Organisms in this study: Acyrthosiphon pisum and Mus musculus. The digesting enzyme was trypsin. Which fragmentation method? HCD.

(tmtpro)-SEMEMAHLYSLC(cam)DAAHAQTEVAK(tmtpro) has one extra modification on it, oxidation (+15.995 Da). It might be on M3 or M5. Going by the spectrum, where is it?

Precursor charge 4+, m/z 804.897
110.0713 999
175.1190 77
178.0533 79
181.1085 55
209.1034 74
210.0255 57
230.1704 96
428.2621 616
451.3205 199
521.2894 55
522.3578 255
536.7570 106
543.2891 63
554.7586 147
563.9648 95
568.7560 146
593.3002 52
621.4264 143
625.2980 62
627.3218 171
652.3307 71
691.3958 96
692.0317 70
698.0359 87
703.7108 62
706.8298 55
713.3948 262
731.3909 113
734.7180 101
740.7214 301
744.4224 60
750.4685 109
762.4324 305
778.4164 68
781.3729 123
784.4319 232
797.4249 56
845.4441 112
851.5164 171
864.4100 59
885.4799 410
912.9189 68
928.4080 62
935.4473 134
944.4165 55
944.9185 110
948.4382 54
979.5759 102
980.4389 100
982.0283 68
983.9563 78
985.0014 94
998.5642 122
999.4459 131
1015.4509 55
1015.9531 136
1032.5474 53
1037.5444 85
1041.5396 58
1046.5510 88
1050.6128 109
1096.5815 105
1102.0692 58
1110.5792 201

M5 carries the modification: (tmtpro)-SEMEM(ox)AHLYSLC(cam)DAAHAQTEVAK(tmtpro). The evidence from b3 at 652.3307 and b4 at 781.3729 fits M5 and not M3.

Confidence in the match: almost certain
Ion assignments:
| m/z | ion |
|---|---|
| 451.3205 | y1 |
| 522.3578 | y2 |
| 621.4264 | y3 |
| 750.4685 | y4 |
| 851.5164 | y5 |
| 979.5759 | y6 |
| 1050.6128 | y7 |
| 521.2894 | b2 |
| 652.3307 | b3 |
| 781.3729 | b4 |
| 928.4080 | b5 |
| 999.4459 | b6 |
| 568.7560 | b7^2 |
| 625.2980 | b8^2 |
| 706.8298 | b9^2 |
| 944.4165 | b13^2 |
| 1015.4509 | b15^2 |
| 864.4100 | b5-CH4SO |
| 935.4473 | b6-CH4SO |
| 110.0713 | immonium H |
| 944.9185 | b13^2 isotope |